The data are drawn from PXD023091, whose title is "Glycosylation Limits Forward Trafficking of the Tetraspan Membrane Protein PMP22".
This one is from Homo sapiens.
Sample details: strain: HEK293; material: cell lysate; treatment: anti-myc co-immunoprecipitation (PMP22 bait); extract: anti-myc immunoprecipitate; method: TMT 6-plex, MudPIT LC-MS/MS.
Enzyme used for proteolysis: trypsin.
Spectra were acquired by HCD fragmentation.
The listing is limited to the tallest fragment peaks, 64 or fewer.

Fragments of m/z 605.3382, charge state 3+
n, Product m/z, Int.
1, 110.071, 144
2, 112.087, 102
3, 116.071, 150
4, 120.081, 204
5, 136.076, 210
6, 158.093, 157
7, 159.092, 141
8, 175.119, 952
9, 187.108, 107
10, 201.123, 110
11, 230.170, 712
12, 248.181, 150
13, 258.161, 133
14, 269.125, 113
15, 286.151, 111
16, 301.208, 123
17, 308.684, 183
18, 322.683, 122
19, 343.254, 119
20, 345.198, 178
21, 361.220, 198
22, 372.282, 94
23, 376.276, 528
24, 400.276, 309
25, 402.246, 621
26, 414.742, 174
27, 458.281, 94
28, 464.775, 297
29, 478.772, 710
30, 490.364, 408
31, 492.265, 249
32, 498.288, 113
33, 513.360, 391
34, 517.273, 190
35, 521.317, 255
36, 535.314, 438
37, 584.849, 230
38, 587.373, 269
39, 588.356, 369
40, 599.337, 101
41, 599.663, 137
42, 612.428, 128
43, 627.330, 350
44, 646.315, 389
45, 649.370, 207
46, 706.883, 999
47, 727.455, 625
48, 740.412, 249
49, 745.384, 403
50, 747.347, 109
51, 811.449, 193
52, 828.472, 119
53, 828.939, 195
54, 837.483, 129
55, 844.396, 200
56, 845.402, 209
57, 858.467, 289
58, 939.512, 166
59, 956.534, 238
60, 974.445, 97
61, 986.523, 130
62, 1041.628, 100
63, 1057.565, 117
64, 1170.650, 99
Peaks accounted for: {"175.12": "y1 +R", "402.25": "y3 +VQ", "517.27": "y4 +D", "646.32": "y5 +E", "745.38": "y6 +V", "858.47": "y7 +L", "986.52": "y8 +Q", "1057.57": "y9 +A", "1170.65": "y10 +I", "258.16": "b2 2+ +[TMT6plex]-ER", "322.68": "b3 2+ +E", "828.47": "b5 +IA", "414.74": "b5 2+", "956.53": "b6 +Q", "478.77": "b6 2+", "535.31": "b7 2+ +L", "584.85": "b8 2+ +V", "649.37": "b9 2+ +E", "706.88": "b10 2+ +D", "158.09": "y1-NH3", "286.15": "y2-NH3", "498.29": "b2-NH3", "627.33": "b3-NH3", "740.41": "b4-NH3", "811.45": "b5-NH3", "939.51": "b6-NH3", "599.34": "p-H2O 3+", "599.66": "p-NH3 3+", "112.09": "immonium R-NH3", "230.17": "tag ion"}
Best match: [TMT6plex]-EREIAQLVEDVQR - confident, 99%
PTMs: a TMT 6/10/11-plex tag on the N-terminus
Share of listed intensity explained: 55%
Protein match: Homeobox protein cut-like 1 (CUX1, P39880)
Neutral mass: 1812.993 Da
Order not shown by the fragments: E1-R2, V11-Q12